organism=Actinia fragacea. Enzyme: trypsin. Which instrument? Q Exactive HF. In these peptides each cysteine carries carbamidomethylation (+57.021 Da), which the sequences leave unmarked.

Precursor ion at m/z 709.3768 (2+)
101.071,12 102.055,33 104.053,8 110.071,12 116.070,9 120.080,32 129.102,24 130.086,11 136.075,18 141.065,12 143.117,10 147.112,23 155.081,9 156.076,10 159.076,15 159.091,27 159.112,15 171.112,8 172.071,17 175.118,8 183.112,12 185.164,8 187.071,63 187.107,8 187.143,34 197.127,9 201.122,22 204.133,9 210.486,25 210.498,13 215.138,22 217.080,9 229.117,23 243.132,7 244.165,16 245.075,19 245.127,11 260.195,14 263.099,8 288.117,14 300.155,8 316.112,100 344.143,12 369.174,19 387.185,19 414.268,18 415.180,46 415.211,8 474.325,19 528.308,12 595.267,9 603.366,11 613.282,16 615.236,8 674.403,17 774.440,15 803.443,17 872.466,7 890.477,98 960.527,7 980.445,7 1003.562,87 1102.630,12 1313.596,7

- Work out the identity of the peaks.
  147.112 = y(1) +K, 260.195 = y(2) +L, 474.325 = y(4) +TL, 603.366 = y(5) +E, 674.403 = y(6) +A, 803.443 = y(7) +E, 890.477 = y(8) +S, 1003.562 = y(9) +I, 1102.630 = y(10) +V, 187.071 = b(2) +AD, 316.112 = b(3) +E, 415.180 = b(4) +V, 129.102 = y(1)-H2O, 130.086 = y(1)-NH3, 872.466 = y(8)-H2O, 159.076 = a(2), 288.117 = a(3), 387.185 = a(4), 183.112 = internal IS-H2O, 187.143 = internal TL-CO, 197.127 = internal TL-H2O, 201.122 = internal IS, 215.138 = internal TL, 217.080 = internal SE, 229.117 = internal EV, 245.075 = internal DE, 344.143 = internal DEV, 102.055 = immonium E

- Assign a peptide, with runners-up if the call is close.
  ADEVISEAETLLK
Estimated probability: 99%
Close rivals: none in contention

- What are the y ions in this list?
  y1, y2, y4, y5, y6, y7, y8, y9 and y10.

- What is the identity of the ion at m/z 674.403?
  m/z 674.403: y(6), the last 6 residues (AETLLK), charge 1+.

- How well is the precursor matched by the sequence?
  Taking 709.3747 as the calculated m/z, the error equals +3.0 ppm.